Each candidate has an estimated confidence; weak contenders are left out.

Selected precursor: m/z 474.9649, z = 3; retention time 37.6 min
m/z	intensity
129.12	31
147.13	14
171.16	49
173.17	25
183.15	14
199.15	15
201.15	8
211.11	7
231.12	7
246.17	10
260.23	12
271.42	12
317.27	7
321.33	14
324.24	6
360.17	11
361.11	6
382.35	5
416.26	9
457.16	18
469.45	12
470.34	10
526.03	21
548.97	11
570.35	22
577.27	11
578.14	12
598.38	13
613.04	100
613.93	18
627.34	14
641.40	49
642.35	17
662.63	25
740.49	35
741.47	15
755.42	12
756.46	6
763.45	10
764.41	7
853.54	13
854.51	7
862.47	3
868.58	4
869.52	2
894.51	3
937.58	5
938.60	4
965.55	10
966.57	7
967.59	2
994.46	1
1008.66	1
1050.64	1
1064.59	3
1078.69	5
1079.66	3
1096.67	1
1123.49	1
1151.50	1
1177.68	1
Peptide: GLIVYLMFLLLK
Estimated probability: 0.99
PTMs: none
Mass error: +0.6 ppm
Bonds covered: 7 of 11
Taxon: Homo sapiens
Observed mass: 1421.873 Da
Residues whose order the peaks leave open: G1-L2, V4-M7
Fragment assignments:
129.12	31	y(1)-H2O
147.13	14	y(1)
171.16	49	b(2)
173.17	25	?
183.15	14	?
199.15	15	?
201.15	8	?
211.11	7	?
231.12	7	?
246.17	10	?
260.23	12	y(2)
271.42	12	?
317.27	7	y(5)^2+
321.33	14	b(6)-H2O^2+
324.24	6	?
360.17	11	?
361.11	6	?
382.35	5	?
416.26	9	?
457.16	18	?
469.45	12	b(8)^2+ or y(4)-NH3
470.34	10	?
526.03	21	b(9)^2+
548.97	11	?
570.35	22	y(9)^2+
577.27	11	?
578.14	12	?
598.38	13	?
613.04	100	?
613.93	18	?
627.34	14	y(10)^2+
641.40	49	b(6)-H2O
642.35	17	b(6)-H2O iso1
662.63	25	?
740.49	35	?
741.47	15	?
755.42	12	?
756.46	6	?
763.45	10	?
764.41	7	?
853.54	13	?
854.51	7	?
862.47	3	?
868.58	4	?
869.52	2	?
894.51	3	?
937.58	5	b(8)
938.60	4	?
965.55	10	?
966.57	7	?
967.59	2	?
994.46	1	?
1008.66	1	?
1050.64	1	b(9)
1064.59	3	?
1078.69	5	?
1079.66	3	?
1096.67	1	?
1123.49	1	?
1151.50	1	?
1177.68	1	?

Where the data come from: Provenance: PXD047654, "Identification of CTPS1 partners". Sampled organism(s): Homo sapiens. The study asks which proteins associate with the CTP synthetase CTPS1. GFP-tagged CTPS1 or GFP alone was stably expressed in CTPS1-knockout HEK293T cells and pulled down with anti-GFP beads for interactor identification by LC-MS/MS, with four independent samples per bait. The sample: strain: HEK293T; material: cells; extract: GFP-Trap immunoprecipitate, on-bead tryptic digest. Digestion was done with trypsin. Fragmentation was carried out by HCD, with Orbitrap Fusion as the instrument. Fragment m/z values are accurate only to about 0.5.